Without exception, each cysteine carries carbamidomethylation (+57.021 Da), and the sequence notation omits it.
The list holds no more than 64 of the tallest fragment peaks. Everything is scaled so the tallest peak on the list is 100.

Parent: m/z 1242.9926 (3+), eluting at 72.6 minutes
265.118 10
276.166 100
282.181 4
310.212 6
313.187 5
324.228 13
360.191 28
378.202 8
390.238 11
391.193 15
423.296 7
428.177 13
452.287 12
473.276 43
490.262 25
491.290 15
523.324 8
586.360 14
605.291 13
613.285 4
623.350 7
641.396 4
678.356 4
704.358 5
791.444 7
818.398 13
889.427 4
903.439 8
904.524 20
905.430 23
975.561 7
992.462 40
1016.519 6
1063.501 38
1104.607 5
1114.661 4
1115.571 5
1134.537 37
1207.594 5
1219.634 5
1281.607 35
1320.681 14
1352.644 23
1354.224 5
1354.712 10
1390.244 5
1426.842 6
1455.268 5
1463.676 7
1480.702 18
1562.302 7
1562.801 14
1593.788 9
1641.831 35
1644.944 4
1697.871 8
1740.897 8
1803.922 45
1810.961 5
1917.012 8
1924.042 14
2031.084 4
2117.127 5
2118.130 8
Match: IIYTITDEAPALATHSLLPIIQAFAASSNVDVDTR
ID confidence: near certain, 99%
Molecular formula: C167H268N42O54; Calculated monoisotopic mass: 3725.9516 Da; Precursor error: +1.2 ppm; Matched intensity: 76%; Backbone bonds with an ion: 22 of 34; Organism: Aliivibrio salmonicida; Neutral mass: 3725.956 Da; Stretches of unproven order: I1-Y3, T6-A9, P10-H15, P19-I20, T34-R35
Fragment annotation:
265.118 10 int. YT
276.166 100 y(2)
282.181 4 int. PAL
310.212 6 unknown
313.187 5 int. IQA
324.228 13 int. LLP
360.191 28 int. IYT-18
378.202 8 int. IYT
390.238 11 b(3)
391.193 15 y(3)
423.296 7 unknown
428.177 13 unknown
452.287 12 int. PIIQ
473.276 43 b(4)-18
490.262 25 y(4)
491.290 15 b(4)
523.324 8 int. PIIQA
586.360 14 b(5)-18
605.291 13 y(5)
613.285 4 unknown
623.350 7 unknown
641.396 4 unknown
678.356 4 unknown
704.358 5 y(6)
791.444 7 unknown
818.398 13 y(7)
889.427 4 unknown
903.439 8 unknown
904.524 20 unknown
905.430 23 y(8)
975.561 7 unknown
992.462 40 y(9)
1016.519 6 unknown
1063.501 38 y(10)
1104.607 5 unknown
1114.661 4 unknown
1115.571 5 unknown
1134.537 37 y(11)
1207.594 5 unknown
1219.634 5 unknown
1281.607 35 y(12)
1320.681 14 unknown
1352.644 23 y(13)
1354.224 5 y(26)^2+
1354.712 10 unknown
1390.244 5 unknown
1426.842 6 unknown
1455.268 5 unknown
1463.676 7 y(14)-17
1480.702 18 y(14)
1562.302 7 y(30)^2+
1562.801 14 y(30)^2+ isotope
1593.788 9 y(15)
1641.831 35 unknown
1644.944 4 unknown
1697.871 8 b(16)
1740.897 8 unknown
1803.922 45 y(17)
1810.961 5 b(17)
1917.012 8 y(18)
1924.042 14 b(18)
2031.084 4 unknown
2117.127 5 y(20)
2118.130 8 y(20) isotope

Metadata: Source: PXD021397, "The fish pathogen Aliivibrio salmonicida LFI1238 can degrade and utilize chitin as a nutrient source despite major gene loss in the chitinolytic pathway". In terms of species, the sample is from Aliivibrio salmonicida LFI1238. Recorded for this sample: strain: LFI1238; medium: minimal medium with 1% beta-chitin as sole carbon source; time: mid-exponential phase. Digest: trypsin. Instrument used: Q Exactive. Fragmentation used: HCD.